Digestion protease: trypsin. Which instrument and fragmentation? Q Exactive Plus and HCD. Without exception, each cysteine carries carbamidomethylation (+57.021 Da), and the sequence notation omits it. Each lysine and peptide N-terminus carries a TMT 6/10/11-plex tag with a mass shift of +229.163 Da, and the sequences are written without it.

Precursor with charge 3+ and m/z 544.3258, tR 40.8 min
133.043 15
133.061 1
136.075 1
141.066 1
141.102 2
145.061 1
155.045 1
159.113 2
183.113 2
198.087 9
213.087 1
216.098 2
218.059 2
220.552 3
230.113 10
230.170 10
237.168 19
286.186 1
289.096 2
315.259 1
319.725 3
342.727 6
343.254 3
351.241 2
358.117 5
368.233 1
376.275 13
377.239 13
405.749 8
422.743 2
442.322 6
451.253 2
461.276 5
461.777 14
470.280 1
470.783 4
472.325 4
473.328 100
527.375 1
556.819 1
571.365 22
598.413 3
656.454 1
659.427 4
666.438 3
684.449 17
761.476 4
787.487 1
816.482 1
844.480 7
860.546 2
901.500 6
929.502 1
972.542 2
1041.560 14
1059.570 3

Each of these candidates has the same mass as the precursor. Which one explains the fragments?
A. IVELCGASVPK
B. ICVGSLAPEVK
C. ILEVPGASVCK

Candidate A: IVELCGASVPK.

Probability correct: 99%
Peak identities: imm(C(cam)) (133.043), int. GAS-H2O (198.087), int. GAS (216.098), int. CG (218.059), intact tag (230.170), y(2)(2+) (237.168), int. CGA (289.096), a(1) (315.259), b(1) (343.254), y(1) (376.275), b(2) (442.322), y(2) (473.328), b(3) (571.365), a(4) (656.454), y(4) (659.427), b(4)-H2O (666.438), b(4) (684.449), y(6) (787.487), a(5) (816.482), b(5) (844.480), b(6) (901.500), y(7)-H2O (929.502), b(7) (972.542), b(8)-H2O (1041.560), b(8) (1059.570)